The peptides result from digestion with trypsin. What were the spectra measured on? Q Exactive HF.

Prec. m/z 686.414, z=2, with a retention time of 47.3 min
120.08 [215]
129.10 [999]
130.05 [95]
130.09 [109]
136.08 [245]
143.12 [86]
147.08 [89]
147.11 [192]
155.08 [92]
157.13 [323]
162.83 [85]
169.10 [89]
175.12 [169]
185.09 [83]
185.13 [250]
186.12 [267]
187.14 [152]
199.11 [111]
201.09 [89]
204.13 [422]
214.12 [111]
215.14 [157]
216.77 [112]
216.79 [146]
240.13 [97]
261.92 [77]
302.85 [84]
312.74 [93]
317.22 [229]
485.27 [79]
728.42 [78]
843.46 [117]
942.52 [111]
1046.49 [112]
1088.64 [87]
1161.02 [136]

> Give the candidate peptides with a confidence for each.
AIVSSKEAGVIIGK - 99%

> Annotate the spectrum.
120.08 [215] unknown
129.10 [999] y_1-H2O
130.05 [95] unknown
130.09 [109] y_1-NH3
136.08 [245] unknown
143.12 [86] unknown
147.08 [89] unknown
147.11 [192] y_1
155.08 [92] unknown
157.13 [323] a_2
162.83 [85] unknown
169.10 [89] unknown
175.12 [169] unknown
185.09 [83] unknown
185.13 [250] b_2
186.12 [267] y_2-H2O
187.14 [152] unknown
199.11 [111] unknown
201.09 [89] unknown
204.13 [422] y_2
214.12 [111] unknown
215.14 [157] unknown
216.77 [112] unknown
216.79 [146] unknown
240.13 [97] unknown
261.92 [77] unknown
302.85 [84] unknown
312.74 [93] unknown
317.22 [229] y_3
485.27 [79] unknown
728.42 [78] unknown
843.46 [117] b_9
942.52 [111] b_10
1046.49 [112] unknown
1088.64 [87] y_11
1161.02 [136] unknown

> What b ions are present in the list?
b2, b9 and b10.

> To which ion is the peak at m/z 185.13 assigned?
Assignment for m/z 185.13: b_2, i.e. the first 2 residues (AI), charge 1+.

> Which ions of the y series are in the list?
y1, y2, y3 and y11.